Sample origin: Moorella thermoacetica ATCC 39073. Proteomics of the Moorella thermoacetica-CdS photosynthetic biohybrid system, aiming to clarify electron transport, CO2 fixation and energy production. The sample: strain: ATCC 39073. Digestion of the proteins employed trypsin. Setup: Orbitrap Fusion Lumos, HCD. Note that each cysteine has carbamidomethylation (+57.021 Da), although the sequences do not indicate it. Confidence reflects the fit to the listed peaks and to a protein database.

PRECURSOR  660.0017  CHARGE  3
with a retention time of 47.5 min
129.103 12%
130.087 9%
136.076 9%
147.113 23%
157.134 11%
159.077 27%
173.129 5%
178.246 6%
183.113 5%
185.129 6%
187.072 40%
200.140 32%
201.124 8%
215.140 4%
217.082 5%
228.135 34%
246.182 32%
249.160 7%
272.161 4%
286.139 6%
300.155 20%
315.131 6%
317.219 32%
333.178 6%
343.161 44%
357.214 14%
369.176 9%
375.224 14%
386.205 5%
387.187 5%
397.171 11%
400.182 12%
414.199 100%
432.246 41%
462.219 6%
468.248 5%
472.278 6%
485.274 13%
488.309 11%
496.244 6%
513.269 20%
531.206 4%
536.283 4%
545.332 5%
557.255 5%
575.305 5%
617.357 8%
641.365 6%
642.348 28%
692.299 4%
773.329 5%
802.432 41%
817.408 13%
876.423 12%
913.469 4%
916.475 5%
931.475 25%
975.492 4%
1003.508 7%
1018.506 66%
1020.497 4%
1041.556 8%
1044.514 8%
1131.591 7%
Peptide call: ALVDHPDQVSVNQIEGEK
Match confidence: good, 90%
Modified residues: none
Formula: C84H136N24O31
Calculated mass: 1976.9803 Da
Precursor mass error: +1.5 ppm
Bond coverage: 10 of 17
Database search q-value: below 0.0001
Observed mass: 1976.983 Da
Peak labels: 147.113: y1, 333.178: y3, 462.219: y4, 575.305: y5, 817.408: y7, 916.475: y8, 1003.508: y9, 185.129: b2, 536.283: b5, 876.423: b8, 975.492: b9, 129.103: y1-H2O, 130.087: y1-NH3, 1044.514: b10-H2O, 157.134: a2
Probable co-eluting peptide: DALSEGQEIEVK [z=2] - 187.072: b2, 246.182: y2, 300.155: b3, 375.224: y3, 387.187: b4, 488.309: y4, 802.432: y7, 931.475: y8, 1018.506: y9, 1131.591: y10